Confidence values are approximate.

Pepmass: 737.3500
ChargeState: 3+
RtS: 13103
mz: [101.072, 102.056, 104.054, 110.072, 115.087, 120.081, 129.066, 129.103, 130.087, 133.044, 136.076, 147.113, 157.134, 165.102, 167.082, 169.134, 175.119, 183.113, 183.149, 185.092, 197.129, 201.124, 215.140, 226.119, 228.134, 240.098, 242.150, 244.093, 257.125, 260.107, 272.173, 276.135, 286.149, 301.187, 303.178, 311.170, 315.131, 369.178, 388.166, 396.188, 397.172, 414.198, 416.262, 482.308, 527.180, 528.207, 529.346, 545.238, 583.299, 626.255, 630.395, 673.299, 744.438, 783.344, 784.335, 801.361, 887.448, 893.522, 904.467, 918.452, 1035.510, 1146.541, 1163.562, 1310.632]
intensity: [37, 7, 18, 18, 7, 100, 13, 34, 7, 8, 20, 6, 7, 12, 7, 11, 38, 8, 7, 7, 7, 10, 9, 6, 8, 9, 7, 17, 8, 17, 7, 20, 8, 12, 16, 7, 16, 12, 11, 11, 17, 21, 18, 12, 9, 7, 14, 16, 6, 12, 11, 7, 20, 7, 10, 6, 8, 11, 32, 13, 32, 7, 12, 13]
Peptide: QDAVMQQVFQMC(+57.02)NTLLQR
Match confidence: probable, 90%
Modifications: carbamidomethylation on C12
Formula: C92H152N28O29S3
Monoisotopic mass: 2209.0442 Da
Mass error: -7.3 ppm
Cleavages seen: 16 of 17
Source protein: Serine-protein kinase ATM (ATM, Q13315)
Species: Homo sapiens
Measured neutral mass: 2209.028 Da
Stretches of unproven order: Q1-D2
Interpreted peaks: {"y1 +R": 175.119, "y2 +Q": 303.178, "y3 +L": 416.262, "y4 +L": 529.346, "y5 +T": 630.395, "y6 +N": 744.438, "y7 +C(+57.02)": 904.467, "y8 +M": 1035.510, "y9 +Q": 1163.562, "y10 +F": 1310.632, "b2 +QD": 244.093, "b3 +A": 315.131, "b4 +V": 414.198, "b5 +M": 545.238, "b6 +Q": 673.299, "b7 +Q": 801.361, "y2-NH3": 286.149, "y7-NH3": 887.448, "y9-NH3": 1146.541, "b4-H2O": 396.188, "b4-NH3": 397.172, "b7-H2O": 783.344, "b7-NH3": 784.335, "a1": 101.072, "TL-H2O internal": 197.129, "TL internal": 215.140, "QV internal": 228.134, "LQ internal": 242.150, "QQ internal": 257.125, "MQ internal": 260.107, "FQ internal": 276.135, "MQQ internal": 388.166, "imm. M": 104.054, "imm. F": 120.081, "imm. C(cam)": 133.044}

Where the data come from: Species: Homo sapiens. Conditions of this sample: material: peripheral blood mononuclear cells; treatment: inflammatory stimulation plus dexamethasone; extract: nuclear proteins; method: Q Exactive LC-MS/MS. Digest: trypsin. Note that fragmentation was by HCD.